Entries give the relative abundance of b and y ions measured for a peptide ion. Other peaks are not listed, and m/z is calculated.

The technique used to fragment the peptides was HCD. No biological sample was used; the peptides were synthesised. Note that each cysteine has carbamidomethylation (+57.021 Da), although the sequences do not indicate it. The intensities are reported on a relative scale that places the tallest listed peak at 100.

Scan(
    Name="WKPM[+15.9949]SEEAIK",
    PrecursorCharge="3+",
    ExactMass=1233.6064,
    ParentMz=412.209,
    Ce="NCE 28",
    mz=[147.113, 260.197, 331.234, 412.197, 460.277, 460.723, 524.771, 589.319, 676.351, 823.387, 920.439],
    ab=[32, 7, 9, 6, 11, 35, 100, 4, 13, 5, 11],
    ion=["y1", "y2", "y3", "y7^2+", "y4", "y8^2+", "y9^2+", "y5", "y6", "y7", "y8"]
)

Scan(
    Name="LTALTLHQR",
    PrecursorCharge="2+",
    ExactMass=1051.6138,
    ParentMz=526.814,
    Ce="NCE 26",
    mz=[175.119, 215.139, 286.176, 303.178, 327.688, 384.230, 399.260, 419.748, 440.236, 470.272, 500.308, 553.320, 654.368, 767.452, 838.489, 939.537],
    ab=[10, 35, 24, 20, 8, 20, 6, 92, 41, 75, 8, 33, 100, 41, 94, 18],
    ion=["y1", "b2", "b3", "y2", "y5^2+", "y6^2+", "b4", "y7^2+", "y3", "y8^2+", "b5", "y4", "y5", "y6", "y7", "y8"]
)

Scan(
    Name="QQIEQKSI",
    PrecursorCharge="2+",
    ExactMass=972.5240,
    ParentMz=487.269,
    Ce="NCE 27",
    mz=[132.102, 219.134, 257.124, 347.229, 359.211, 370.208, 421.722, 475.287, 604.330, 627.310, 717.414, 755.405, 842.437],
    ab=[32, 68, 37, 84, 30, 11, 36, 56, 100, 11, 96, 9, 12],
    ion=["y1", "y2", "b2", "y3", "y6^2+", "b3", "b7^2+", "y4", "y5", "b5", "y6", "b6", "b7"]
)

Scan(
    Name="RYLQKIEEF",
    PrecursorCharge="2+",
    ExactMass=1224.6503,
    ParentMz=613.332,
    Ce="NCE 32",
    mz=[166.086, 295.129, 320.172, 345.208, 401.750, 424.171, 433.256, 466.272, 530.793, 537.255, 561.314, 665.350, 689.409, 802.493, 931.536, 1060.579],
    ab=[49, 9, 5, 2, 23, 4, 26, 38, 37, 2, 100, 7, 93, 56, 52, 7],
    ion=["y1", "y2", "b2", "b5^2+", "b6^2+", "y3", "b3", "b7^2+", "b8^2+", "y4", "b4", "y5", "b5", "b6", "b7", "b8"]
)

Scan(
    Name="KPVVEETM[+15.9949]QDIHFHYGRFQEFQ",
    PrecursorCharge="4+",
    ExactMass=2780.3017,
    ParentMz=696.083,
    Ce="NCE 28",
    mz=[147.076, 226.155, 294.145, 325.223, 392.216, 424.292, 465.734, 553.334, 569.943, 587.276, 606.283, 624.298, 666.969, 682.377, 700.651, 712.348, 748.347, 783.425, 787.048, 804.889, 830.062, 854.416, 862.402, 879.085, 911.437, 926.432, 930.460, 999.949, 1050.473, 1074.500, 1211.559],
    ab=[100, 8, 14, 10, 2, 12, 4, 12, 4, 6, 6, 4, 4, 24, 4, 6, 12, 16, 6, 8, 48, 10, 14, 26, 8, 16, 6, 8, 6, 6, 4],
    ion=["y1", "b2", "y2", "b3", "b7^2+", "b4", "b8^2+", "b5", "b14^3+", "b10^2+", "y9^2+", "b15^3+", "y15^3+", "b6", "y16^3+", "b12^2+", "y11^2+", "b7", "b19^3+", "y12^2+", "b20^3+", "y6", "y13^2+", "b21^3+", "y7", "y14^2+", "b8", "y15^2+", "y16^2+", "y8", "y9"]
)

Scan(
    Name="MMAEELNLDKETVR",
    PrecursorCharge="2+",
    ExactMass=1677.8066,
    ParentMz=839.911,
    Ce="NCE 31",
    mz=[175.119, 263.088, 274.187, 334.125, 375.235, 463.168, 487.767, 504.278, 544.309, 592.211, 608.830, 632.373, 673.352, 705.295, 708.870, 747.400, 774.390, 819.338, 860.484, 932.422, 974.527, 1047.448, 1087.611, 1216.653, 1345.696, 1416.733, 1547.773],
    ab=[28, 69, 8, 50, 28, 18, 6, 21, 11, 15, 14, 66, 24, 6, 63, 51, 27, 2, 37, 5, 100, 2, 68, 43, 28, 40, 3],
    ion=["y1", "b2", "y2", "b3", "y3", "b4", "y8^2+", "y4", "y9^2+", "b5", "y10^2+", "y5", "y11^2+", "b6", "y12^2+", "y6", "y13^2+", "b7", "y7", "b8", "y8", "b9", "y9", "y10", "y11", "y12", "y13"]
)

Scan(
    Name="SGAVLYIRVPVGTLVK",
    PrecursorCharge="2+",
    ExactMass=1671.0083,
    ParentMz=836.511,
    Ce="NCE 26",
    mz=[147.113, 216.098, 246.181, 315.166, 359.265, 428.250, 517.334, 591.314, 622.890, 657.382, 679.432, 704.398, 713.456, 713.924, 728.966, 763.459, 764.485, 812.524, 860.499, 959.567, 968.625, 1081.709, 1155.688, 1212.710, 1244.772, 1313.758, 1357.857, 1426.842, 1525.910],
    ab=[87, 37, 88, 68, 34, 57, 45, 50, 13, 92, 43, 10, 89, 44, 7, 36, 10, 29, 46, 100, 38, 47, 35, 11, 48, 44, 40, 69, 67],
    ion=["y1", "b3", "y2", "b4", "y3", "b5", "y5", "b6", "y11^2+", "b13^2+", "y12^2+", "b7", "y7", "b14^2+", "y13^2+", "b15^2+", "y14^2+", "y8", "b8", "b9", "y9", "y10", "b11", "b12", "y11", "b13", "y12", "b14", "b15"]
)

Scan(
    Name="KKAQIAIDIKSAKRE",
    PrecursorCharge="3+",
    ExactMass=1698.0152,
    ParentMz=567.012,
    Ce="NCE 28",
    mz=[129.102, 148.060, 257.197, 359.714, 416.256, 434.766, 555.356, 590.326, 686.401, 718.421, 721.920, 785.967, 868.525, 981.609],
    ab=[58, 8, 17, 17, 100, 8, 8, 50, 8, 17, 75, 58, 42, 8],
    ion=["b2^2+", "y1", "b2", "y6^2+", "y7^2+", "b8^2+", "b10^2+", "y5", "y12^2+", "y6", "y13^2+", "y14^2+", "b8", "b9"]
)